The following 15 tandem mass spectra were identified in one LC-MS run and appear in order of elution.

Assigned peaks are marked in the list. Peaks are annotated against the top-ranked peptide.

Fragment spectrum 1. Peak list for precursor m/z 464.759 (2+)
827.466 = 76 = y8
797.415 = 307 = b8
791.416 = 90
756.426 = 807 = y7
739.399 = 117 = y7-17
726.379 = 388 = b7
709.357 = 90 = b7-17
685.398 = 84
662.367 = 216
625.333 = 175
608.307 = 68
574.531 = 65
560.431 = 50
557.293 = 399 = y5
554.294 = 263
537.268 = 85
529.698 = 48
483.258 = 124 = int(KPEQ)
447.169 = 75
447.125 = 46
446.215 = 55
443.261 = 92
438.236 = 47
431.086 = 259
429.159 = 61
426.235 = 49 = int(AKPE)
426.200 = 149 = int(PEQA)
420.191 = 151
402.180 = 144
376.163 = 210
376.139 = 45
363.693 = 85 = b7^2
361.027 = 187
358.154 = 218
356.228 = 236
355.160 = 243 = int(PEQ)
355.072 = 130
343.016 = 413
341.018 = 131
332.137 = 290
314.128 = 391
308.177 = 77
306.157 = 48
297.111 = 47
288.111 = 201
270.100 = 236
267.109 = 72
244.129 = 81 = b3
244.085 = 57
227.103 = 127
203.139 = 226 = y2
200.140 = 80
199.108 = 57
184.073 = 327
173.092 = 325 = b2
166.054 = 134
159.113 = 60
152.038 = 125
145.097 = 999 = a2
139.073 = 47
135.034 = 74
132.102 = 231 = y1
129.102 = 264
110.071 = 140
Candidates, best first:
1. TAAKPEQAL (very high, 99%)
Chemical formula: C40H69N11O14 | Matched intensity: 42% | From protein: Carbohydrate-responsive element-binding protein (MLXIPL, Q9NP71) | Observed mass: 927.503 Da | Order not shown by the fragments: P5-Q7

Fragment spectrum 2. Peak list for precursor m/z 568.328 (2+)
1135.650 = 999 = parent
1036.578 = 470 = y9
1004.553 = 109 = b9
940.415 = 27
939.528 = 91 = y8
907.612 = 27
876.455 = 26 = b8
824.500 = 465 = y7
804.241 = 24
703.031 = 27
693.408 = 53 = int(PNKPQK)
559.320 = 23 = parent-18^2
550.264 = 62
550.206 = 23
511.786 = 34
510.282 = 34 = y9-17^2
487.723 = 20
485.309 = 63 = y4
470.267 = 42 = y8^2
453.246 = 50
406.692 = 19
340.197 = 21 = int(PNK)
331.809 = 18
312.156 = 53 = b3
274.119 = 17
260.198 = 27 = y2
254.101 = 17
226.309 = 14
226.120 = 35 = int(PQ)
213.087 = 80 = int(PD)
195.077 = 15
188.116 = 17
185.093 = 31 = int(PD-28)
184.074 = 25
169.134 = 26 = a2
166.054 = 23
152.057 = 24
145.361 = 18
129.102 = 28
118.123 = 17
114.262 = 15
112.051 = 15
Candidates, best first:
1. VPDPNKPQKL (very high, 99%)
Chemical formula: C51H86N14O15 | Matched intensity: 82% | From protein: IQ motif and SEC7 domain-containing protein 1 (IQSEC1, Q6DN90) | Observed mass: 1134.641 Da | Order not shown by the fragments: P4-K6, P7-Q8

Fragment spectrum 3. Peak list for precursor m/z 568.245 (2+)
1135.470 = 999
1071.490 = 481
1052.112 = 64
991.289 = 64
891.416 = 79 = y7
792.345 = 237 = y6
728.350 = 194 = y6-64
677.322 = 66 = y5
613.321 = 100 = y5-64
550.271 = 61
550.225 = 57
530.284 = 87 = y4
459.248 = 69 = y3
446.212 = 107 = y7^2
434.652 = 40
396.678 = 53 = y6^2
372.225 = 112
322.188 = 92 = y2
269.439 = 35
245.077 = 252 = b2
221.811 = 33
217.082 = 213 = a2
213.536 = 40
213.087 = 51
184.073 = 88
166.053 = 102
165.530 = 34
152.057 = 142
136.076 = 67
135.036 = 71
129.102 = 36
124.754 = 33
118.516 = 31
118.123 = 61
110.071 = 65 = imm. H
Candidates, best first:
1. DEVDM(+15.99)AHRF (very high, 99%)
Chemical formula: C47H70N14O17S | Matched intensity: 37% | From protein: ADP-ribosylhydrolase ARH3 (ADPRS, Q9NX46) | Observed mass: 1134.475 Da | Order not shown by the fragments: D1-E2, R8-F9

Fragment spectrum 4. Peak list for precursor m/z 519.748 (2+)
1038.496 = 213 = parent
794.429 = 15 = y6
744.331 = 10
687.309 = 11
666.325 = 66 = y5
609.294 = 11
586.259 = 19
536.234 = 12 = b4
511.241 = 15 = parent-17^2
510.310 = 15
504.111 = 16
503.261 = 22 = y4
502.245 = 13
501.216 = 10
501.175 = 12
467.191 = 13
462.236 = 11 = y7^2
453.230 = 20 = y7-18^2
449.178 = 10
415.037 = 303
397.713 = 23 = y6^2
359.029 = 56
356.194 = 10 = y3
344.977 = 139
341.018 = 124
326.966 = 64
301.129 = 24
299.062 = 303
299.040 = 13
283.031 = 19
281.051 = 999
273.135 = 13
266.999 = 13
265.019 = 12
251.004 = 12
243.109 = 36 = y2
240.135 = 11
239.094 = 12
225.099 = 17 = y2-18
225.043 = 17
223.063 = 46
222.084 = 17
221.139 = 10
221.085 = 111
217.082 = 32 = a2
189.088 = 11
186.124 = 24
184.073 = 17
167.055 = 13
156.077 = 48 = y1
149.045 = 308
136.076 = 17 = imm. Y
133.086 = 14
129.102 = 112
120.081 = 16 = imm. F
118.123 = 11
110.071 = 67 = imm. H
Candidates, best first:
1. DEKYFISH (high, 90%)
Chemical formula: C48H67N11O15 | Matched intensity: 18% | From protein: Ribonucleoside-diphosphate reductase subunit M2 B (RRM2B, Q7LG56) | Observed mass: 1037.481 Da | Order not shown by the fragments: none

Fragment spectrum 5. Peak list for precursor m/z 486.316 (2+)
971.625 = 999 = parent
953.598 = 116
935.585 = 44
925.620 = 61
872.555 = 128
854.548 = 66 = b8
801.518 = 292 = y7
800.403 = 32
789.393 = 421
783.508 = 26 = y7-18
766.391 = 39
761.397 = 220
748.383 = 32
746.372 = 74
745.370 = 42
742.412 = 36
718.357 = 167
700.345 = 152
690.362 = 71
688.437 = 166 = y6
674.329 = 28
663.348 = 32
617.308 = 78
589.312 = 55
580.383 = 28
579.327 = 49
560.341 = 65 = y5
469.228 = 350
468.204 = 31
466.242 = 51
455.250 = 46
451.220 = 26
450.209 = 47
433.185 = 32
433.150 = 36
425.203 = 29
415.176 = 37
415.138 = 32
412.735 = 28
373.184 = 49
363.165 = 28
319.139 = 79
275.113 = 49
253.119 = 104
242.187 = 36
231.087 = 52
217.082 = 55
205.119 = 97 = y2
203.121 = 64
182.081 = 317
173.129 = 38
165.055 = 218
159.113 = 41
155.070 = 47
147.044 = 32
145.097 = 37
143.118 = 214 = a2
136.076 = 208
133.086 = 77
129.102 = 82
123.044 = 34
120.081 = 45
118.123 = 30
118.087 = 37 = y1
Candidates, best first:
1. GLLKKINSV (high, 95%)
Chemical formula: C44H82N12O12 | Matched intensity: 31% | From protein: Anoctamin-1 (ANO1, Q5XXA6) | Observed mass: 970.617 Da | Order not shown by the fragments: G1-L2, K5-N7

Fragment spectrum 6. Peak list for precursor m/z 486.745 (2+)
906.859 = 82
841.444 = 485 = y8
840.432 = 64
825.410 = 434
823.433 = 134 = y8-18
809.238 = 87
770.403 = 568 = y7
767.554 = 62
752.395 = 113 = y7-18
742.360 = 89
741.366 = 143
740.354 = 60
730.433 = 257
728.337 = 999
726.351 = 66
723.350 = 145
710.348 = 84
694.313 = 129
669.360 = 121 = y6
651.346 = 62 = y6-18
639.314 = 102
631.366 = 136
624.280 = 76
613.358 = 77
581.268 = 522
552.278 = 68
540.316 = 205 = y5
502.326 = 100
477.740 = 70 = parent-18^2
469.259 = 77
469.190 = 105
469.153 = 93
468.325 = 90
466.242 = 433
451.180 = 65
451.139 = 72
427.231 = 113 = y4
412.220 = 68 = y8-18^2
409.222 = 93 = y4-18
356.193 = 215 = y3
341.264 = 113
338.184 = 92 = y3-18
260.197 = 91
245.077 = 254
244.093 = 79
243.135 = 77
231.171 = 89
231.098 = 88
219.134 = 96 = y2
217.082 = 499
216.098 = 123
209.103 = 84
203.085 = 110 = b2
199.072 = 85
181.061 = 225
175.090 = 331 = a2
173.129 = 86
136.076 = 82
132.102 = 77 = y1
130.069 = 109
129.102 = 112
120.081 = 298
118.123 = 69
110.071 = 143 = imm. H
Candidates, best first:
1. MATELAHSL (very high, 99%)
Chemical formula: C41H69N11O14S | Matched intensity: 30% | From protein: Phosphorylase b kinase regulatory subunit alpha, skeletal muscle isoform (PHKA1, P46020) | Observed mass: 971.475 Da | Order not shown by the fragments: none

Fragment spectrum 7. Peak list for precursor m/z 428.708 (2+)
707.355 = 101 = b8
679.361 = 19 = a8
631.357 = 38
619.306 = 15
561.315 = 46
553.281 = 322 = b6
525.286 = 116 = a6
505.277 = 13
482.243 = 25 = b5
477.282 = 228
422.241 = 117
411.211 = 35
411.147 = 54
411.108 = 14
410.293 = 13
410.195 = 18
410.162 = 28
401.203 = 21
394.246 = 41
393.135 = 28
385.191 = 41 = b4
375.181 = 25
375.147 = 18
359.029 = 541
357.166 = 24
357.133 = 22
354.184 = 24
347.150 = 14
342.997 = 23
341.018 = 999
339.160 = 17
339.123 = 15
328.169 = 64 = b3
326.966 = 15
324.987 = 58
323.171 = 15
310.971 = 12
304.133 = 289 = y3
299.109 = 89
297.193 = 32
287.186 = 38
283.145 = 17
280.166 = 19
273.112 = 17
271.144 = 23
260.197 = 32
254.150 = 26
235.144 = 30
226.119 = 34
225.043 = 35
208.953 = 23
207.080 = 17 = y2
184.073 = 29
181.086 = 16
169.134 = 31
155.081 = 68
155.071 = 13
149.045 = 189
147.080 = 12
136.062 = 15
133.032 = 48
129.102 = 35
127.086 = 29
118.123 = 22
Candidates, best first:
1. MPVGPAPGM (very high, 99%)
Chemical formula: C37H61N9O10S2 | Matched intensity: 22% | From protein: U1 small nuclear ribonucleoprotein C (SNRPC, P09234) | Observed mass: 855.401 Da | Order not shown by the fragments: M1-V3

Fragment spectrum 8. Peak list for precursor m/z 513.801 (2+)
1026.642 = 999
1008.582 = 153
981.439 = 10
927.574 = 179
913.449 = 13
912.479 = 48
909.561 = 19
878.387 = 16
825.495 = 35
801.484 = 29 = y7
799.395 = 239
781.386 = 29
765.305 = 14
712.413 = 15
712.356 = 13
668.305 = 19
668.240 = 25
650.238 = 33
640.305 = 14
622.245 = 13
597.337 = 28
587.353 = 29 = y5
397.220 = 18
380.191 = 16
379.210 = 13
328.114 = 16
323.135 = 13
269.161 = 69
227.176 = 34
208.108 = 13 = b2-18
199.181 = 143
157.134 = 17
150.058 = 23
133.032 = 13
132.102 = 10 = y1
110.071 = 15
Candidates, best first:
1. QPTIERVAL (high, 90%)
Chemical formula: C45H79N13O14 | Matched intensity: 3% | From protein: WD repeat-containing protein 43 (WDR43, Q15061) | Observed mass: 1025.587 Da | Order not shown by the fragments: Q1-P2, T3-I4, E5-A8
Probable co-eluting peptide: LLSDTVQHL [z=2] - b2 227.18, y2 269.16, y3 397.22, y5 597.34, y7 799.40, y8 912.48

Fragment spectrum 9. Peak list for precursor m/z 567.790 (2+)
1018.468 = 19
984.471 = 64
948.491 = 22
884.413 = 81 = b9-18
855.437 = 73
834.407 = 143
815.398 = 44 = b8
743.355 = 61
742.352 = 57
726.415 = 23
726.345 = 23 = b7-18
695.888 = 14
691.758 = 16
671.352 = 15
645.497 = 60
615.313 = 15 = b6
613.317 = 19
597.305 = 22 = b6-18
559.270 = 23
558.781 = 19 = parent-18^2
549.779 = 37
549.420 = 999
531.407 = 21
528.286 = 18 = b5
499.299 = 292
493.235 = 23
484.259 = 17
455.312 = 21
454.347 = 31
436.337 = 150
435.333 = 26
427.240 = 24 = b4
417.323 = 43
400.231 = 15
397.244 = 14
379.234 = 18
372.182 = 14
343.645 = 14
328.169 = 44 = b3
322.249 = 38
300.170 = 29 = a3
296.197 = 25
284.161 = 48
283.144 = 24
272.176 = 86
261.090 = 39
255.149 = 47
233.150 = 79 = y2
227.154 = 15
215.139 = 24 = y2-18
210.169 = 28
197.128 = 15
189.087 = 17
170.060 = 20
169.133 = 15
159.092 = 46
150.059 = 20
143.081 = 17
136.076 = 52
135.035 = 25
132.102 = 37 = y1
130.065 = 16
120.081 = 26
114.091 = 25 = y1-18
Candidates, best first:
1. MPVVTSEASTL (high, 90%)
Chemical formula: C48H83N11O18S | Matched intensity: 14% | From protein: Mucin-17 (MUC17, Q685J3) | Observed mass: 1133.565 Da | Order not shown by the fragments: M1-V3, E7-A8

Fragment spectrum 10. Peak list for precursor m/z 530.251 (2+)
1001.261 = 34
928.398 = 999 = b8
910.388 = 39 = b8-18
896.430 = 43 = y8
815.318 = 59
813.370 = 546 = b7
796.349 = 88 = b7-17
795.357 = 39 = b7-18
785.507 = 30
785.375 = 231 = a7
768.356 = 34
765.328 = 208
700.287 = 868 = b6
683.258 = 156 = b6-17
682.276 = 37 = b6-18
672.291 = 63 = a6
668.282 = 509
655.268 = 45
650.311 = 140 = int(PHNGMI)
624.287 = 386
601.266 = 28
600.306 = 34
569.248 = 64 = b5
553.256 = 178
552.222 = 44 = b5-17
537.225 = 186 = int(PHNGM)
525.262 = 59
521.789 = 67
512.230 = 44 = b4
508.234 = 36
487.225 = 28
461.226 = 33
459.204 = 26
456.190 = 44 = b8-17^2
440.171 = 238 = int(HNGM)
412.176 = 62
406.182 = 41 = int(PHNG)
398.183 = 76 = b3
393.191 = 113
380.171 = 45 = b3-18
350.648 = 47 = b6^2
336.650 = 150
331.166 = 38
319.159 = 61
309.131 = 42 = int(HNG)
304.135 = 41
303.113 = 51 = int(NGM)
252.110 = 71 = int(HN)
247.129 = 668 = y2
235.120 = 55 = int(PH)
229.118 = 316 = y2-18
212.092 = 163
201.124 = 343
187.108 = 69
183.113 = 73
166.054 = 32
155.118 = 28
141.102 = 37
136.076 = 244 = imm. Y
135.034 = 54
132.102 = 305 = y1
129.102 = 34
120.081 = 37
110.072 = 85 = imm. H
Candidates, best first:
1. YPHNGMIDL (very high, 99%)
Chemical formula: C47H70N12O14S | Matched intensity: 65% | From protein: Sodium/potassium-transporting ATPase subunit beta-3 (ATP1B3, P54709) | Observed mass: 1058.487 Da | Order not shown by the fragments: P2-H3

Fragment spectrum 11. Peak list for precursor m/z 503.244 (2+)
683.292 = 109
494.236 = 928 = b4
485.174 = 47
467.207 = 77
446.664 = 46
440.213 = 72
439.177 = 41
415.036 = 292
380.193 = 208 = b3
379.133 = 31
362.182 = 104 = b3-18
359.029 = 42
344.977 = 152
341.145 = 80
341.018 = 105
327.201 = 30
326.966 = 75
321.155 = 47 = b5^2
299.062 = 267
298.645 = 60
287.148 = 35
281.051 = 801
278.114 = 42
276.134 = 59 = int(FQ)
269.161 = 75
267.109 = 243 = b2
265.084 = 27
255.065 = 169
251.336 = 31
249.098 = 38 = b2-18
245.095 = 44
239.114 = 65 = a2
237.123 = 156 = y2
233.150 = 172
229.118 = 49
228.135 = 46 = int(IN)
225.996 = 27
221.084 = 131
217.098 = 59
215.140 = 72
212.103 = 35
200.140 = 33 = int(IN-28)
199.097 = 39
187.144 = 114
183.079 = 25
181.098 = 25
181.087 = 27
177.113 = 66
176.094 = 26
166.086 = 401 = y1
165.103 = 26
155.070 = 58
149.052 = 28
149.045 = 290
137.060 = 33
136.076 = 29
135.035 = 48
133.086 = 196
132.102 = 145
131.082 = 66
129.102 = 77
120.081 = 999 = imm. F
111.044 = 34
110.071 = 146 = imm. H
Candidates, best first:
1. HEINFQAF (very high, 98%)
Chemical formula: C47H64N12O13 | Matched intensity: 43% | From protein: Integrator complex subunit 1 (INTS1, Q8N201) | Observed mass: 1004.473 Da | Order not shown by the fragments: H1-E2

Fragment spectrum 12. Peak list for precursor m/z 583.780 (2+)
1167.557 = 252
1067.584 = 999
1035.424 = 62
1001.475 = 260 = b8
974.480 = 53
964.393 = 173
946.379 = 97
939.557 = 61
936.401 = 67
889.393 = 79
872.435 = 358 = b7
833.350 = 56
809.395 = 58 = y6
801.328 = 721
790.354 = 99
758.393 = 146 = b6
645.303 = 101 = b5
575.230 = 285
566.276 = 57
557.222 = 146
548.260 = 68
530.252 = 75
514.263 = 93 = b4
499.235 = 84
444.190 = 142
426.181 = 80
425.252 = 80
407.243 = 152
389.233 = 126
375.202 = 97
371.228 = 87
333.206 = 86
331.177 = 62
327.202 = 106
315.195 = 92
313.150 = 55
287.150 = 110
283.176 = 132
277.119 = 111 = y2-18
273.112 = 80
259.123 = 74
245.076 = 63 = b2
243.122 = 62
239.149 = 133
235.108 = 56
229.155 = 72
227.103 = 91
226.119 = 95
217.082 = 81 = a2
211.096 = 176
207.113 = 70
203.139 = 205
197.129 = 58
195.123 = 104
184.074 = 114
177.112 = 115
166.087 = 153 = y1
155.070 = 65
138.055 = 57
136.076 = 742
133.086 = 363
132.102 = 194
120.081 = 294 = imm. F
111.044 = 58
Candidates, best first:
1. DEIRMINEF (very high, 99%)
Chemical formula: C50H79N13O17S | Matched intensity: 18% | From protein: Protocadherin-16 (DCHS1, Q96JQ0) | Observed mass: 1165.545 Da | Order not shown by the fragments: D1-E2
Probable co-eluting peptide: MPQSMPEYAL [z=2] - y1 132.10, y2 203.14, b4 444.19, b5 575.23, b7 801.33, b8 964.39, b9 1035.42

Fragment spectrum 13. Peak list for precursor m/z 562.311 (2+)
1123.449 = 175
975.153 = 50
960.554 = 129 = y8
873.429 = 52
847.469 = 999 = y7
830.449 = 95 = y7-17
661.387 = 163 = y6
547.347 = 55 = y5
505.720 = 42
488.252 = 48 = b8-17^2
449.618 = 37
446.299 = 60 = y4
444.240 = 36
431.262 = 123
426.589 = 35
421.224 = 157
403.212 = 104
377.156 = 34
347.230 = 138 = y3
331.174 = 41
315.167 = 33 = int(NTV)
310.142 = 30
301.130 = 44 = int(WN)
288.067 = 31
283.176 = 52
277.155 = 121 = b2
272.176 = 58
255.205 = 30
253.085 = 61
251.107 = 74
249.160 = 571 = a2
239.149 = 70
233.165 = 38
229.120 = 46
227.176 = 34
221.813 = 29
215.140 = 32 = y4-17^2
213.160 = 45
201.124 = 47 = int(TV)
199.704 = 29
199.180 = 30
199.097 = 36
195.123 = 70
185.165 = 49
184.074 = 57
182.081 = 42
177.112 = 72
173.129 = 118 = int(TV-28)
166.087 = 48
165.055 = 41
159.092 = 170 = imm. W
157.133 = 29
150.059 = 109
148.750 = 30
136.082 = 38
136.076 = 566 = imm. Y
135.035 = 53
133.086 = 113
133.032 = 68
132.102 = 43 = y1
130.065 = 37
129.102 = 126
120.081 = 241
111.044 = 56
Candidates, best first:
1. YLWNTVSKL (very high, 99%)
Chemical formula: C54H82N12O14 | Matched intensity: 55% | From protein: Probable ATP-dependent RNA helicase DDX60 (DDX60, Q8IY21) | Observed mass: 1122.607 Da | Order not shown by the fragments: S7-K8

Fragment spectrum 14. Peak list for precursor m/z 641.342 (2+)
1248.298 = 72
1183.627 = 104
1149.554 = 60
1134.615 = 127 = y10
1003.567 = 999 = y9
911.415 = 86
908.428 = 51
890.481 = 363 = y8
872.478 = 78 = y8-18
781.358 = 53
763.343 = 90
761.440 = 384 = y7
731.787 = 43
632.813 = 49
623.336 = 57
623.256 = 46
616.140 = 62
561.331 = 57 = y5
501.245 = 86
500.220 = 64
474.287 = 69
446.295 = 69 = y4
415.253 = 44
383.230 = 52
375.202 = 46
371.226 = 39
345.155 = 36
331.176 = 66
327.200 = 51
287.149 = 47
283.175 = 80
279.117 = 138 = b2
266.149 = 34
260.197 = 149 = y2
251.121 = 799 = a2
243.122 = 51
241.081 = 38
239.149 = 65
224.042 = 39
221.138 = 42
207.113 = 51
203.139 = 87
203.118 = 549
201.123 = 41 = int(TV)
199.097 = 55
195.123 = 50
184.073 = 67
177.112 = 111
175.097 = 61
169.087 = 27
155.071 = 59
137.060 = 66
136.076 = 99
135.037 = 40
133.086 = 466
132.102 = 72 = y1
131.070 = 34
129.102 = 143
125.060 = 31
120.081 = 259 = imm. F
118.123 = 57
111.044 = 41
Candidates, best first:
1. FMLETVDSVKL (very high, 99%)
Chemical formula: C58H96N12O18S | Matched intensity: 48% | From protein: Pyridoxal phosphate homeostasis protein (PLPBP, O94903) | Observed mass: 1280.669 Da | Order not shown by the fragments: T5-V6, S8-V9

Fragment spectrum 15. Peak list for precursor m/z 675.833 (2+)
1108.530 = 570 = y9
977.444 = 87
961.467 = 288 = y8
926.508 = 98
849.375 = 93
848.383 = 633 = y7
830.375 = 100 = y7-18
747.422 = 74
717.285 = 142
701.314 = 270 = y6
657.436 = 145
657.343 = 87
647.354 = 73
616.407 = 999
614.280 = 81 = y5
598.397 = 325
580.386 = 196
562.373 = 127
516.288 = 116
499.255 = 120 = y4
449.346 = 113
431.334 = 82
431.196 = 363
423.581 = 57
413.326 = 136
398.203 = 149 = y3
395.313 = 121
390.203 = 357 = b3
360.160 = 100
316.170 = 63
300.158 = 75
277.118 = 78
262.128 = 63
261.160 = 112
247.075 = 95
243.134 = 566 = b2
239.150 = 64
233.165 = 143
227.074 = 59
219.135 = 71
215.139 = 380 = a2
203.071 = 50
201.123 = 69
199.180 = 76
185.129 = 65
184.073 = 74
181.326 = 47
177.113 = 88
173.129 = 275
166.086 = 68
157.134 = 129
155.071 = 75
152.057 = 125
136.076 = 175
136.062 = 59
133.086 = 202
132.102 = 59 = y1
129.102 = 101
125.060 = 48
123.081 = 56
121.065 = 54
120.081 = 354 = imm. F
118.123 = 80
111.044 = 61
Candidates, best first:
1. IEFIFSDTHEL (very high, 99%)
Chemical formula: C63H91N13O20 | Matched intensity: 38% | From protein: Protein mono-ADP-ribosyltransferase PARP4 (PARP4, Q9UKK3) | Observed mass: 1349.651 Da | Order not shown by the fragments: I1-E2, H9-E10

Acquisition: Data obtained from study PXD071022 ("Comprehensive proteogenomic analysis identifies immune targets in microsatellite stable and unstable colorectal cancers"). organism=Homo sapiens. The sample: material: primary tumor tissue (rectum); clinical group: rectum adenocarcinoma; extract: HLA class I peptides (W6/32 immunoprecipitation). Which protease was used? None; the peptides were measured undigested. The measurements were made on Orbitrap Ascend.